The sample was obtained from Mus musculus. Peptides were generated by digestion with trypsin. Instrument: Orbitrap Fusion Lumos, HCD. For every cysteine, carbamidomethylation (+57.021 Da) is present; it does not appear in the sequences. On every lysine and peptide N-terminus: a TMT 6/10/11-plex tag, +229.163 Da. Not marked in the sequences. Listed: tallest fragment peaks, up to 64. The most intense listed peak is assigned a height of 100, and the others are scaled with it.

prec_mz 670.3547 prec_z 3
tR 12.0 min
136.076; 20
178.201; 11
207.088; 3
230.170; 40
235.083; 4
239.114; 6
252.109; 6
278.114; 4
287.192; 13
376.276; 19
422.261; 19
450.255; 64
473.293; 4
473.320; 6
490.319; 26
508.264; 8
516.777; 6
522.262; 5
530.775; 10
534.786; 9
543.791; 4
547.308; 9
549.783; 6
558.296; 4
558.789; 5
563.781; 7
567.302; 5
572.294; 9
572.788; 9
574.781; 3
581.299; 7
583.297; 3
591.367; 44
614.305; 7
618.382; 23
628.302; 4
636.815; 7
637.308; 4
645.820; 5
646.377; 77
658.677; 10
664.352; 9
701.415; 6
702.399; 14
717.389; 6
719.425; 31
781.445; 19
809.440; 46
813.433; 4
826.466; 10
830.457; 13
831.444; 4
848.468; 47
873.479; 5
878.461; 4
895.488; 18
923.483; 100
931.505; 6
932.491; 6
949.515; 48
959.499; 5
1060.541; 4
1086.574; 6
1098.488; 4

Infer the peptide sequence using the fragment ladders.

Precursor neutral mass is 2008.042 Da (m/z 670.3547, charge state 3+).

We read the y series from the C-terminus, starting from water plus a proton (19.018):
y1 376.276: +357.258 = K(+229.16)
y2 490.319: +114.043 = N
y3 591.367: +101.048 = T
y4 719.425: +128.058 = Q
y5 848.468: +129.043 = E
y6 949.515: +101.047 = T
y7 1086.574: +137.059 = H
Last y ion to whole peptide (MH+): 922.48 = a gap of unknown composition

b ladder from the N-terminus, baseline proton = 1.007:
b1 287.192: +286.185 = G with the terminal +229.16
b2 450.255: +163.063 = Y
b3 547.308: +97.053 = P
b4 646.377: +99.069 = V
b5 809.440: +163.063 = Y
b6 923.483: +114.043 = N
b7 1060.541: +137.058 = H

The spectrum is assigned to GYPVYNHTEQTNK, calculated mass 2008.042 Da.

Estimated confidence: almost certain, 99%
Fragment assignments:
136.076,Imm-Y
230.170,intact tag
239.114,internal-HT
252.109,internal-NH
278.114,internal-YN
287.192,b1
376.276,y1
422.261,a2
450.255,b2
473.293,y2-17
490.319,y2
522.262,b7-17^2
530.775,b7^2
534.786,y7-18^2
543.791,y7^2
547.308,b3
572.294,b8-18^2
572.788,b8-17^2
581.299,b8^2
591.367,y3
618.382,a4
636.815,b9-18^2
637.308,b9-17^2
645.820,b9^2
646.377,b4
664.352,p-18^3
701.415,y4-18
702.399,y4-17
719.425,y4
781.445,a5
809.440,b5
830.457,y5-18
831.444,y5-17
848.468,y5
895.488,a6
923.483,b6
931.505,y6-18
932.491,y6-17
949.515,y6
1060.541,b7
1086.574,y7